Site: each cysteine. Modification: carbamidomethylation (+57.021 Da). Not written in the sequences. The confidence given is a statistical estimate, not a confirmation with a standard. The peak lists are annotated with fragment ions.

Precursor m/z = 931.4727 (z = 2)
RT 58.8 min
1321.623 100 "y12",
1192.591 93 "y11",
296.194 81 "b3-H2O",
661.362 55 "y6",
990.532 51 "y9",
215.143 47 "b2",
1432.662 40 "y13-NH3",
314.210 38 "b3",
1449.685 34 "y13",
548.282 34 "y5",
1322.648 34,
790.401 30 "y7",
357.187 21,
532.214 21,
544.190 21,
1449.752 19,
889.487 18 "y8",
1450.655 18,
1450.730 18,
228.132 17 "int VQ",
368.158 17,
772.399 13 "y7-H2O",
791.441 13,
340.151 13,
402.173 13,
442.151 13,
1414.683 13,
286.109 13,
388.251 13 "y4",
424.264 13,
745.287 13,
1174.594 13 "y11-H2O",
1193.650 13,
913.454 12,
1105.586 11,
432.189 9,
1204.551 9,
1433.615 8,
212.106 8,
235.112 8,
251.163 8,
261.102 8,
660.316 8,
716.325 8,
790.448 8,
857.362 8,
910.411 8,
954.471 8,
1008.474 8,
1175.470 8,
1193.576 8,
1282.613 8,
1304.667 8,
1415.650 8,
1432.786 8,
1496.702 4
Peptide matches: {"ITVVQESDTVELCGALK": "90%"}
Modified residues: only the fixed ones | Molecular formula: C79H136N20O29S | Calculated monoisotopic mass: 1860.9503 Da | Precursor error: -10.4 ppm | Share of listed intensity explained: 59% | Bonds covered: 11 of 16 | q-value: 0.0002 | Observed mass: 1860.931 Da | Order taken from the database: I1-T2, S7-D8, G14-K17

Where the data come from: The analysed material came from Oncorhynchus mykiss. Conditions of this sample: material: posterior intestinal mucosa; treatment: Yersinia ruckeri biotype 1 (CSF007-82) bath exposure; time: 3 days post exposure; extract: FASP tryptic digest. Proteins were subjected to digestion with trypsin. Note that the instrument was TripleTOF 5600.